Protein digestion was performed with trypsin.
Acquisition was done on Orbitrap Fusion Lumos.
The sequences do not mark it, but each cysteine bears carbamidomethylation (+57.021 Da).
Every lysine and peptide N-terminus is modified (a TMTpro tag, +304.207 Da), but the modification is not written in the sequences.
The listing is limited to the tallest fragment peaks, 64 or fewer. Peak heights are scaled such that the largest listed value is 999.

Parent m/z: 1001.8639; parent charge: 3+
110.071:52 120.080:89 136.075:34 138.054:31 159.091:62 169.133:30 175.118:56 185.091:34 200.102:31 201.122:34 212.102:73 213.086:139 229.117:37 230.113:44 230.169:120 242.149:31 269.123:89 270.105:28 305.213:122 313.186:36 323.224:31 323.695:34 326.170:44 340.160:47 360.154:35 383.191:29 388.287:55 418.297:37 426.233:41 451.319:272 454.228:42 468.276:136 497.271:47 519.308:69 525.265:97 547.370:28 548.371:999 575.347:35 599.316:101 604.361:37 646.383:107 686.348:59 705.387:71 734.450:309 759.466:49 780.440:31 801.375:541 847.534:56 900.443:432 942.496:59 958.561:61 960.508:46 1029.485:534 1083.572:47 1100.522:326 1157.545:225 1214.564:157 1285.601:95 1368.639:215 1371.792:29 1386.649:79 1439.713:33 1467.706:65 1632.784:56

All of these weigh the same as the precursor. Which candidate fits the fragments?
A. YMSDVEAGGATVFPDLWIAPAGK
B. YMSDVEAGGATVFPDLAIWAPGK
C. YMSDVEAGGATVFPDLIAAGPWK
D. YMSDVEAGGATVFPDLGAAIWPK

The answer is YMSDVEAGGATVFPDLGAAIWPK, option D.

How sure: 99%
Explained peaks: 120.080 immonium F, 136.075 immonium Y, 159.091 immonium W, 185.091 internal PD-CO, 200.102 internal GAA, 201.122 internal TV, 212.102 internal GAT-H2O, 213.086 internal PD, 229.117 internal VE, 230.113 internal GAT, 242.149 internal LGA, 305.213 tag ion, 313.186 internal LGAA, 326.170 internal PDL, 360.154 internal FPD, 383.191 internal PDLG, 451.319 y1, 454.228 internal PDLGA, 468.276 b1, 525.265 internal PDLGAA, 548.371 y2, 599.316 b2, 686.348 b3, 734.450 y3, 801.375 b4, 847.534 y4, 900.443 b5, 1029.485 b6, 1100.522 b7, 1157.545 b8, 1214.564 b9, 1285.601 b10, 1368.639 b11-H2O, 1371.792 y10, 1386.649 b11, 1467.706 b12-H2O, 1632.784 b13